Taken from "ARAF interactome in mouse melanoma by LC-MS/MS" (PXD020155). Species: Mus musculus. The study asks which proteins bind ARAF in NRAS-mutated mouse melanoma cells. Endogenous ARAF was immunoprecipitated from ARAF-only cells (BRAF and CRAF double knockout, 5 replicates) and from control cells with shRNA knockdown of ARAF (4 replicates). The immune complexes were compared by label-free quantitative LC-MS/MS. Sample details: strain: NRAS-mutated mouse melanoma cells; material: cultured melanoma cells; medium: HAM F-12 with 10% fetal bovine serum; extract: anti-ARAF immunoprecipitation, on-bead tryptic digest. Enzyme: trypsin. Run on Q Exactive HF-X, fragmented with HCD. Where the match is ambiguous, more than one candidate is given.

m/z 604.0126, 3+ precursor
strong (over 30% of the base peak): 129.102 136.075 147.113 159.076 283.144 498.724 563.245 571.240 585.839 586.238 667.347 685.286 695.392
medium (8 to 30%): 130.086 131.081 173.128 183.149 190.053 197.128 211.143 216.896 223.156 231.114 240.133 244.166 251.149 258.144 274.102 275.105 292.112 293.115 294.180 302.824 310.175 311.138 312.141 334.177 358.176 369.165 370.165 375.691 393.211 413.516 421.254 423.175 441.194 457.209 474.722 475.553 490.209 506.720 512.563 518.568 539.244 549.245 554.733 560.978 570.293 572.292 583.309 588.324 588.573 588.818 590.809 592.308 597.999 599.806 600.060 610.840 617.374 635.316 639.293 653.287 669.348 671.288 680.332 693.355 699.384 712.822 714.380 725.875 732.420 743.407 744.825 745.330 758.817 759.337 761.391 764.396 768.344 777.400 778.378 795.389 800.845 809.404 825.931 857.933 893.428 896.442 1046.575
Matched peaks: {"y1": 147.11, "y6": 732.42, "y9": 1046.58, "y12(2+)": 695.39, "b2": 251.15, "b4": 421.25, "b6": 617.37, "y1-H2O": 129.10, "y1-NH3": 130.09, "y2-H2O": 258.14, "y10-H2O(2+)": 588.32, "y10-NH3(2+)": 588.82, "y13-NH3(2+)": 743.41, "a2": 223.16, "prec-H2O(3+)": 598.00}
Plausible peptides: {"HLGLPVFNTVKEAKEK": "good"}
PTMs: none
Error: +0.6 ppm
Share of listed intensity explained: 18%
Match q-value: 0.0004
Precursor neutral mass: 1809.016 Da